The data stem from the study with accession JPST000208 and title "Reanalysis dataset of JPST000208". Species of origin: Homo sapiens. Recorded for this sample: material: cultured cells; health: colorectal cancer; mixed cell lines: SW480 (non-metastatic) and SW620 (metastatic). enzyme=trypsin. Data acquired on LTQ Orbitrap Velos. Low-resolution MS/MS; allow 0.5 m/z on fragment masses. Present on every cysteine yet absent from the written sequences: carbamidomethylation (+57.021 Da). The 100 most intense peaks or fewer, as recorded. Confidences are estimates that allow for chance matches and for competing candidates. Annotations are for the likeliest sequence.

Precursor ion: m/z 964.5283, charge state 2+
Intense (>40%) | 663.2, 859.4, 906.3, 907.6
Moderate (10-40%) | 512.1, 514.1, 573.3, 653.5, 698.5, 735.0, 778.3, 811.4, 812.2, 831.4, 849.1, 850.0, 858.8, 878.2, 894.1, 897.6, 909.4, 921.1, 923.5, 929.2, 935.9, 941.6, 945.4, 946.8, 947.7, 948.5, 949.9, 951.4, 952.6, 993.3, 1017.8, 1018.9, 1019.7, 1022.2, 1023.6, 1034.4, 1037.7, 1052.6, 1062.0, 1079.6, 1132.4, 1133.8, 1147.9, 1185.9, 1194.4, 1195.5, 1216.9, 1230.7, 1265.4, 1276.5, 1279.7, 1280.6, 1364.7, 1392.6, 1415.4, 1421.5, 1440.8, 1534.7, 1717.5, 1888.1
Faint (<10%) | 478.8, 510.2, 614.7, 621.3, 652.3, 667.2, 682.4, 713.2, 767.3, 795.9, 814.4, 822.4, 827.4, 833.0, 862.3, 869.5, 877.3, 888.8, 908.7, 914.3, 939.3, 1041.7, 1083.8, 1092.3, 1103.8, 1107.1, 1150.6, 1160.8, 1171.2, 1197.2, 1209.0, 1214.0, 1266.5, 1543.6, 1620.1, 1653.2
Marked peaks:
663.2 y6
778.3 y7
849.1 y8
906.3 y9
510.2 y10++
1132.4 y11
1279.7 y12
1392.6 y13
859.4 y16++
907.6 y17++
909.4 b8
1079.6 b10
1150.6 b11
850.0 y16-H2O++
621.3 a6
1280.6 y12 iso1
Call: NPPKVLFLLGADGGCITR
Posterior probability: 99%
Not ruled out: none found
Modified residues: only the fixed ones | Molecular formula: C86H142N24O24S | Calculated monoisotopic mass: 1927.0350 Da | Intensity explained: 32% | Species: Homo sapiens | Measured neutral mass: 1927.042 Da | Order not fixed by the main ion series: P3-V5, G13-R18